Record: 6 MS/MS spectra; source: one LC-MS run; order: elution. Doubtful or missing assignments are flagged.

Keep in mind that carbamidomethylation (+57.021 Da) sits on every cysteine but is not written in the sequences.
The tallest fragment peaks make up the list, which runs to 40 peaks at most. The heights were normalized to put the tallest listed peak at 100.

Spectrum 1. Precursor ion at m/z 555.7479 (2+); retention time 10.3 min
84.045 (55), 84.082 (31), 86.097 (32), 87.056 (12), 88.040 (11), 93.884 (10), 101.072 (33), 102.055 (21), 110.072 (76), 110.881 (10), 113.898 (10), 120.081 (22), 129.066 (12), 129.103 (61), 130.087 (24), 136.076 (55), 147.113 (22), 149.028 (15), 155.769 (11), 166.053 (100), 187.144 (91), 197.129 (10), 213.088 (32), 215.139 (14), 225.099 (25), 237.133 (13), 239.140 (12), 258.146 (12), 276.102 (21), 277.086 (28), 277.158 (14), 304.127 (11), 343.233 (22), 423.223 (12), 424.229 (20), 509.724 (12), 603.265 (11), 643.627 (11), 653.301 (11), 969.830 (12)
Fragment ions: none made
Interpretation: no confident match

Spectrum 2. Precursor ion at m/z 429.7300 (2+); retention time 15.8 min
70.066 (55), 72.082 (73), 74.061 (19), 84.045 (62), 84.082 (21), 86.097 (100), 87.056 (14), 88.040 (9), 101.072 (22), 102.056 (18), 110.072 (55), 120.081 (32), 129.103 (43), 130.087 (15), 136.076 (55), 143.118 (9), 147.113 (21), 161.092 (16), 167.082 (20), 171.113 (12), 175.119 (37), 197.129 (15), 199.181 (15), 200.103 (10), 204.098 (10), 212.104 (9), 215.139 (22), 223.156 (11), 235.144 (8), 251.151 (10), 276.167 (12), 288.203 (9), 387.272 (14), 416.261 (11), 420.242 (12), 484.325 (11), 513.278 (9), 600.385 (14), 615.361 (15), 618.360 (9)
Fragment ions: none made
Interpretation: unknown

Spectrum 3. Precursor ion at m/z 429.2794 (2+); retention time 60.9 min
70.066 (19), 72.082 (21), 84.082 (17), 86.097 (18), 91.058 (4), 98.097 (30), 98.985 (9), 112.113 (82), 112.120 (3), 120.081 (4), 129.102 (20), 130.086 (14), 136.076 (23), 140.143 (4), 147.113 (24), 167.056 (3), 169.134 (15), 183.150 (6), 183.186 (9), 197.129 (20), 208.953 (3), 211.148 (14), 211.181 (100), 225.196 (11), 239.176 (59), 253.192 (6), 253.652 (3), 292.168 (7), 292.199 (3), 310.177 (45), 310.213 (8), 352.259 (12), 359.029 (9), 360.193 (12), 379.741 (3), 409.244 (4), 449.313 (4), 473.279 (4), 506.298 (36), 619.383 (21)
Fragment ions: none made
Interpretation: unknown

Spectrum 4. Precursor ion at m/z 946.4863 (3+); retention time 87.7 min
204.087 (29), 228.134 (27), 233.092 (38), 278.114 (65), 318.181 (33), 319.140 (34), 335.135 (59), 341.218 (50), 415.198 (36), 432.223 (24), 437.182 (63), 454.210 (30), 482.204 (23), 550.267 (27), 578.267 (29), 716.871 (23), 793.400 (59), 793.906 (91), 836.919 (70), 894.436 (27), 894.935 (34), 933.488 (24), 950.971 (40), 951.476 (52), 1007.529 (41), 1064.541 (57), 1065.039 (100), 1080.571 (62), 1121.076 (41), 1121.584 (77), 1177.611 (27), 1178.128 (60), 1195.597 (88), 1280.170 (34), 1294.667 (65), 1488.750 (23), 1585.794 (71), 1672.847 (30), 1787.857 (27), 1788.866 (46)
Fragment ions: none made
Interpretation: no peptide assigned
Some peaks fit a peptide that may have been co-isolated: YNGFLINLIDSPGHVDFSSEVTAALR (3+, m/z 945.82): b2 278.114, b3 335.135, b4 482.204, y10 1080.571, y11 1195.597, y12 1294.667, y14 1488.750, y15 1585.794, y17 1787.857

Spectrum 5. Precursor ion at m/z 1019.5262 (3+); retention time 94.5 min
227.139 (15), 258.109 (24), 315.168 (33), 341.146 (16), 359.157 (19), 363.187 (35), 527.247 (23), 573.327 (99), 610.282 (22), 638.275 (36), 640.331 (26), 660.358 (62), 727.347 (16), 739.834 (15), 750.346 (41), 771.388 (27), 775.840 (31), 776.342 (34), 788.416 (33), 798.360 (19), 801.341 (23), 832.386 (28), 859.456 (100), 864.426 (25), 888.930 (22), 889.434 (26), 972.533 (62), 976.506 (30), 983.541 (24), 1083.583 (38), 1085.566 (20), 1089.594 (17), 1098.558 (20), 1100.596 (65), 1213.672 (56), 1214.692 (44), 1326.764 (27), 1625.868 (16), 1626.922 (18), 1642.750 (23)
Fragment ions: none made
Interpretation: none found

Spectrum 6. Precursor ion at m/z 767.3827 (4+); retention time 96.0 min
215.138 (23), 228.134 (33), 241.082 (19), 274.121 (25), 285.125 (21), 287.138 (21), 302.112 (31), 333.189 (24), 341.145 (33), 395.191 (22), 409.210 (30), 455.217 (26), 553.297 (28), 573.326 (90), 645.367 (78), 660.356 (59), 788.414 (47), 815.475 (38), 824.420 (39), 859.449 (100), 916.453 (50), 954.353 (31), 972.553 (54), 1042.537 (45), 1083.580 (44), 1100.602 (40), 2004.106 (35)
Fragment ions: none made
Interpretation: unknown

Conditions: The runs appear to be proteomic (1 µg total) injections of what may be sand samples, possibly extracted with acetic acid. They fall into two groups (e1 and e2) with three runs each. Digestion was done with trypsin. The fragments were produced by HCD.